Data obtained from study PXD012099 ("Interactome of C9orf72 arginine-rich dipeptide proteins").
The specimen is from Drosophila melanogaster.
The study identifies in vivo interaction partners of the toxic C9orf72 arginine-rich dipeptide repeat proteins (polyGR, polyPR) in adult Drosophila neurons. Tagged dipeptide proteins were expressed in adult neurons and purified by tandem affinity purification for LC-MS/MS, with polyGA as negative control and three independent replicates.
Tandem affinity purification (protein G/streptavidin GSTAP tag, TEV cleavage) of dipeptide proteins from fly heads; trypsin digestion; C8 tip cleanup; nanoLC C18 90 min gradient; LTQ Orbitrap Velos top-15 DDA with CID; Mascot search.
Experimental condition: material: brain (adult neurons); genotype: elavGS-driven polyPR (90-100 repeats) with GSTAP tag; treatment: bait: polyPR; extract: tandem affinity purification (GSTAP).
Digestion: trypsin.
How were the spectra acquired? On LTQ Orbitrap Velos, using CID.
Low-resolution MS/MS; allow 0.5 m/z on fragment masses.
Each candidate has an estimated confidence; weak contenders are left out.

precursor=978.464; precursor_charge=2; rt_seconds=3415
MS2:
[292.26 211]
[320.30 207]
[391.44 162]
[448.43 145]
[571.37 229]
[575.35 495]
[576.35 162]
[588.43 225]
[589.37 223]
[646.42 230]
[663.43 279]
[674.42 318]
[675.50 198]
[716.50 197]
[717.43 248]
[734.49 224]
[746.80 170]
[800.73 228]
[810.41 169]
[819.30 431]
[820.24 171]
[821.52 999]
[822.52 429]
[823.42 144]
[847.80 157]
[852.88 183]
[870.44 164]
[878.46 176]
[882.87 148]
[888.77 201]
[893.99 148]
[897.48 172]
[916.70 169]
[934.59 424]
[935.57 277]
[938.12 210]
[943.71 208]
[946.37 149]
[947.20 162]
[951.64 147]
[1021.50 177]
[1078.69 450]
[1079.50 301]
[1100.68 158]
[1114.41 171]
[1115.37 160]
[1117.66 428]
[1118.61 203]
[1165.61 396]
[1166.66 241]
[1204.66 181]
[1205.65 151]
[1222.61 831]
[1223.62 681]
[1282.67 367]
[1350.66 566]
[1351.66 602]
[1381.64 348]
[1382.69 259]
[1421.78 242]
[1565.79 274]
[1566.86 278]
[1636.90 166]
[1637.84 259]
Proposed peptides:
* [Carbamidomethyl]-YVAGSAGAGSGSLFVANHAY: 45%
Ion assignments: 292.26 (a2); 320.30 (b2); 448.43 (b4); 575.35 (y5); 576.35 (y5 isotope); 588.43 (b6-H2O); 646.42 (b7-NH3); 663.43 (b7); 674.42 (y6); 716.50 (b8-H2O); 717.43 (b8-NH3); 734.49 (b8); 819.30 (y18++); 821.52 (y7); 822.52 (y7 isotope); 878.46 (b10); 934.59 (y8); 1021.50 (y9); 1078.69 (y10); 1079.50 (y10 isotope); 1117.66 (b13-H2O); 1118.61 (b13-H2O isotope); 1165.61 (y11); 1166.66 (y11 isotope); 1204.66 (y12-H2O); 1222.61 (y12); 1223.62 (y12 isotope); 1282.67 (b14); 1350.66 (y14); 1351.66 (y14 isotope); 1381.64 (b15); 1382.69 (b15 isotope); 1421.78 (y15); 1565.79 (y17); 1566.86 (b17); 1636.90 (y18)